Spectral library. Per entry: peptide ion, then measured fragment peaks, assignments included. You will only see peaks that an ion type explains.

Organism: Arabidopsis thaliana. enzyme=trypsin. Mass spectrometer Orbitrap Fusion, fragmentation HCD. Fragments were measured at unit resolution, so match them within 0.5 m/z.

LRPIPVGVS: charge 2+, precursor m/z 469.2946
[205.1,29](y2) [244.2,28](y3-H2O) [253.3,73](b2-NH3) [262.1,21](y3) [270.3,40](b2) [289.3,197](b5^2) [367.3,64](b3) [458.4,25](y5)
[480.4,203](b4) [648.7,140](a6) [676.6,151](b6) [677.7,73](b6 iso1) [705.6,78](a7) [733.6,999](b7) [734.7,545](b7 iso1) [804.7,87](a8)
[832.7,65](b8) [833.9,28](b8 iso1)
Posterior probability: 99%

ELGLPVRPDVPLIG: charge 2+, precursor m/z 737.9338
[215.2,199](a2) [225.2,225](b2-H2O) [243.2,168](b2) [282.2,99](b3-H2O) [300.2,336](b3) [381.3,86](y4-H2O) [385.3,197](a4) [399.4,143](y4)
[413.2,58](b4) [581.4,84](a6) [587.4,61](b11^2) [765.5,75](b7) [834.7,64](a8) [849.5,61](y8-NH3) [959.7,141](b9-H2O) [977.7,536](b9)
[978.7,210](b9 iso1) [1044.7,110](y10-H2O) [1058.8,214](b10-H2O) [1059.9,131](b10-H2O iso1) [1062.8,999](y10) [1063.9,609](y10 iso1) [1076.8,635](b10) [1077.8,303](b10 iso1)
[1232.9,134](y12) [1233.9,84](y12 iso1) [1268.9,112](b12-H2O) [1286.9,421](b12) [1287.9,279](b12 iso1)
Posterior probability: 99%

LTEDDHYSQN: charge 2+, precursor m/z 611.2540
[602.6,149](p-H2O^2) [648.5,303](y5) [711.5,410](b6) [763.5,172](y6) [874.6,354](b7) [878.6,383](y7) [943.6,309](b8-H2O) [961.6,376](b8)
[962.6,196](b8 iso1) [1007.6,999](y8) [1008.6,457](y8 iso1) [1071.7,248](b9-H2O) [1089.7,246](b9) [1108.7,887](y9) [1109.7,344](y9 iso1)
Posterior probability: 99%

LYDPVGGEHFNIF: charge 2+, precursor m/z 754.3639
[249.2,999](a2) [277.2,279](b2) [279.2,209](y2) [392.2,448](b3) [627.3,103](b6-H2O) [677.4,209](y5) [920.5,404](y8) [921.5,184](y8 iso1)
[1019.7,155](y9) [1116.8,615](y10) [1117.6,350](y10 iso1) [1231.8,232](y11)
Posterior probability: 99%